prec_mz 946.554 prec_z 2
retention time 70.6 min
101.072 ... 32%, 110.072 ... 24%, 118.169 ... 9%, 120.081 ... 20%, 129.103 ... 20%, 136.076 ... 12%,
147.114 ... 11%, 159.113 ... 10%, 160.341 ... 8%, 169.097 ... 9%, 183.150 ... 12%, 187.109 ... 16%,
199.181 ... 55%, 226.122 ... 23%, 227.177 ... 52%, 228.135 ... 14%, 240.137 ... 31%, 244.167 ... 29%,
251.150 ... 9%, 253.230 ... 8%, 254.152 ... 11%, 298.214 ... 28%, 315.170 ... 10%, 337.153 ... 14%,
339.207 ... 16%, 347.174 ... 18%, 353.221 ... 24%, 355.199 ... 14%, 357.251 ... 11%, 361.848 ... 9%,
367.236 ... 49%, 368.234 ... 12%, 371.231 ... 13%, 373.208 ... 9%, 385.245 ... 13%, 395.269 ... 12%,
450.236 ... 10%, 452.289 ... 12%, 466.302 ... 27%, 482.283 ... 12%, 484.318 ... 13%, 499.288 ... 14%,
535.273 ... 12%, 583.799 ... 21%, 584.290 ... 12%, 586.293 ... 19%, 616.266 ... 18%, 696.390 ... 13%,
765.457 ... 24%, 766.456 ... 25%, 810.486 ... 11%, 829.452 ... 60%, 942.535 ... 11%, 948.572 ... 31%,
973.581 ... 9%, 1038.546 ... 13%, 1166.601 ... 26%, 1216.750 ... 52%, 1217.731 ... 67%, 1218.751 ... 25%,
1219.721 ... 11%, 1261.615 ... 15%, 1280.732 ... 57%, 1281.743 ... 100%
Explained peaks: 101.072 is imm Q; 129.103 is y1-H2O; 147.114 is y1; 199.181 is a2; 227.177 is b2; 244.167 is y2; 298.214 is b3; 315.170 is int(SVQ); 339.207 is int(PQL); 355.199 is y3-H2O; 357.251 is a4; 367.236 is b4-H2O; 371.231 is int(IASV); 373.208 is y3; 385.245 is b4; 452.289 is int(PQLL); 466.302 is b5-H2O; 484.318 is b5; 586.293 is int(PM(+15.99)LVE); 696.390 is y12-NH3^2; 765.457 is y7-CH4SO; 829.452 is y7; 942.535 is y8; 1280.732 is y11
Call: LIASVQPQLLPM(+15.99)LVEPK
Confidence in the match: confident
Competing matches: none
Mods: oxidation on M12
Elemental formula: C87H150N20O24S
Intensity explained: 43%
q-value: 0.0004
Taxon: Saccharomyces cerevisiae
Neutral mass: 1891.093 Da
Order taken from the database: P7-L9, P11-V14

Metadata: The sample was sourced from Saccharomyces cerevisiae. Recorded for this sample: material: mitochondria; genotype: fmp40 deletion; method: Orbitrap Exploris 480, DDA positive mode. Proteins were proteolysed with trypsin. These are HCD spectra.